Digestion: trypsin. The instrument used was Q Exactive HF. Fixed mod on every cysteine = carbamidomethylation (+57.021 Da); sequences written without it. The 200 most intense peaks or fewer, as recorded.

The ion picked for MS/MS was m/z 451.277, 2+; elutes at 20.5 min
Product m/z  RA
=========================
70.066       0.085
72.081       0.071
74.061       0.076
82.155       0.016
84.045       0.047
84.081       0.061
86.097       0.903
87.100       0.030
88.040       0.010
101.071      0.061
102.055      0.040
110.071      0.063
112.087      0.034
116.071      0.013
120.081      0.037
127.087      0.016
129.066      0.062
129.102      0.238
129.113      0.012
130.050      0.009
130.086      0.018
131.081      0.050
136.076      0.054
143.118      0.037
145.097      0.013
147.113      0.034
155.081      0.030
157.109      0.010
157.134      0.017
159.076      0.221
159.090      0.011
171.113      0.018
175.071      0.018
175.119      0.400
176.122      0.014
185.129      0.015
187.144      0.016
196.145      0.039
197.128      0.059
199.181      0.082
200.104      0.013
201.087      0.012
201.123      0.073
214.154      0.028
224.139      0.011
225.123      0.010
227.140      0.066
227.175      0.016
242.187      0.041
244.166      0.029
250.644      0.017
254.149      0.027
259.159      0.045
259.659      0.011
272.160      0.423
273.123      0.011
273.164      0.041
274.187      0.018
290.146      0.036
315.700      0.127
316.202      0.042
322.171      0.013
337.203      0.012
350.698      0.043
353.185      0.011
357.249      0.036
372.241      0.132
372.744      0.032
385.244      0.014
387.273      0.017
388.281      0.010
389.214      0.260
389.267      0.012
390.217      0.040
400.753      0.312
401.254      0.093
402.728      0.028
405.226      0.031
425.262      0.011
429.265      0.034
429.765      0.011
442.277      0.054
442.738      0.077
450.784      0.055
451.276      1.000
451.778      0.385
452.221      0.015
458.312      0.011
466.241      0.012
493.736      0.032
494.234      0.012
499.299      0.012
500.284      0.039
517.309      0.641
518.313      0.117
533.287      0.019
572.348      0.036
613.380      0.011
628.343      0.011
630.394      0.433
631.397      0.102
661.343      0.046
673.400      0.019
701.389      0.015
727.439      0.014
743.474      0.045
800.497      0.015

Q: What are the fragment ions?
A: 175.12 = y1 +R, 290.15 = y2 +D, 389.21 = y3 +V, 517.31 = y4 +K, 259.16 = y4²⁺, 630.39 = y5 +I, 315.70 = y5²⁺, 743.47 = y6 +L, 372.24 = y6²⁺, 800.50 = y7 +G, 400.75 = y7²⁺, 159.08 = b2 +TG, 272.16 = b3 +L, 385.24 = b4 +I, 727.44 = b7 +KVD, 157.11 = y1-H2O, 273.12 = y2-NH3, 499.30 = y4-H2O, 500.28 = y4-NH3, 250.64 = y4-NH3²⁺, 254.15 = b3-H2O, 74.06 = a1, 131.08 = a2, 244.17 = a3, 357.25 = a4, 451.28 = precursor²⁺, 143.12 = internal GL-CO, 171.11 = internal GL, 199.18 = internal LI-CO, 227.18 = internal LI, 242.19 = internal IK, 72.08 = immonium V, 84.08 = immonium K-NH3, 86.10 = immonium L/I, 88.04 = immonium D, 112.09 = immonium R-NH3, 129.11 = immonium R, 87.10 = immonium L/I+i, 176.12 = y1+i, 259.66 = y4²⁺+i, 273.16 = b3+i, 316.20 = y5²⁺+i, 372.74 = y6²⁺+i, 390.22 = y3+i, 401.25 = y7²⁺+i, 451.78 = precursor²⁺+i, 518.31 = y4+i, 631.40 = y5+i

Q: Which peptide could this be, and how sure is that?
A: TGLIKVDR
P(correct): 99%

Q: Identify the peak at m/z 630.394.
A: What appears at m/z 630.394 is y5, namely the last 5 residues (IKVDR), charge 1+.

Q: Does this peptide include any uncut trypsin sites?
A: The number of missed sites is 1: after K5.

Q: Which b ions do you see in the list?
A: b2, b3, b4 and b7.